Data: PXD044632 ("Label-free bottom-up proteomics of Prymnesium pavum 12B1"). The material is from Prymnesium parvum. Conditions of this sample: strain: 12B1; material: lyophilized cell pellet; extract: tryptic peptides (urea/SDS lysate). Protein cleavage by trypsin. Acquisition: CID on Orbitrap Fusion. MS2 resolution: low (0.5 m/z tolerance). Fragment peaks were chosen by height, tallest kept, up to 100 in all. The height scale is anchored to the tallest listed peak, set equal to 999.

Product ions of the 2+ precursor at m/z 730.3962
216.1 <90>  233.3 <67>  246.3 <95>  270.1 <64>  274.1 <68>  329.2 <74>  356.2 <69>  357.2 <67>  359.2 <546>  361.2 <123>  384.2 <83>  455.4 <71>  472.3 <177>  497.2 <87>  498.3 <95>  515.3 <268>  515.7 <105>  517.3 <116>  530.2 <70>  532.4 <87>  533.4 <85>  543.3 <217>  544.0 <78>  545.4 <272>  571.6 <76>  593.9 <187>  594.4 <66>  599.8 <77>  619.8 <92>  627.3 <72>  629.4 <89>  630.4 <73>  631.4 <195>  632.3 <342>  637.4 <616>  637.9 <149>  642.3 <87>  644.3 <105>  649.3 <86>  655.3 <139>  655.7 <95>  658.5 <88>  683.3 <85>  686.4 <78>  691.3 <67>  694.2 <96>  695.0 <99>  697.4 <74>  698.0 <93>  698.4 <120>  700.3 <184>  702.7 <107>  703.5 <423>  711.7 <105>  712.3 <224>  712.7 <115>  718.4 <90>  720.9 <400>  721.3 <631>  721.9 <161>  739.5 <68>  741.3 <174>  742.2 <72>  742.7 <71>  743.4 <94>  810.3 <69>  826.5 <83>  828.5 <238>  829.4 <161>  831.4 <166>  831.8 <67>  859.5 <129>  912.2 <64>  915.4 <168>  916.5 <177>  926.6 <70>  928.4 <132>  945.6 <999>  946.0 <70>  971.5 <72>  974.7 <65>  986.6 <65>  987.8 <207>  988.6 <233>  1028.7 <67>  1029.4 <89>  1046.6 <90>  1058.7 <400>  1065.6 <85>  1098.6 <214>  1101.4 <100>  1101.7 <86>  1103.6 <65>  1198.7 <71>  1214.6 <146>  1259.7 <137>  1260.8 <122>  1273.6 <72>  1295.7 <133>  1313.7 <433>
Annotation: 246.3 is y2 +VK, 359.2 is y3 +L, 545.4 is y4 +W, 632.3 is y5 +S, 703.5 is y6 +A, 831.4 is y7 +Q, 945.6 is y8 +N, 1058.7 is y9 +I, 593.9 is y10^2 +Q, 1273.6 is y11 +S, 637.4 is y11^2, 274.1 is b3 +SVS, 515.3 is b5 +QI, 629.4 is b6 +N, 828.5 is b8 +QA, 915.4 is b9 +S, 1101.7 is b10 +W, 1214.6 is b11 +L, 1313.7 is b12 +V, 686.4 is y6-NH3, 384.2 is b4-H2O, 497.2 is b5-H2O, 498.3 is b5-NH3, 739.5 is b7-H2O, 1295.7 is b12-H2O, 721.3 is parent-H2O^2, 829.4 is b8 M+1
Peptide call: SVSQINQASWLVK, 99%
PTMs: none
Theoretical neutral mass: 1458.7831 Da
Intensity explained: 47%
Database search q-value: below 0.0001
Measured neutral mass: 1458.778 Da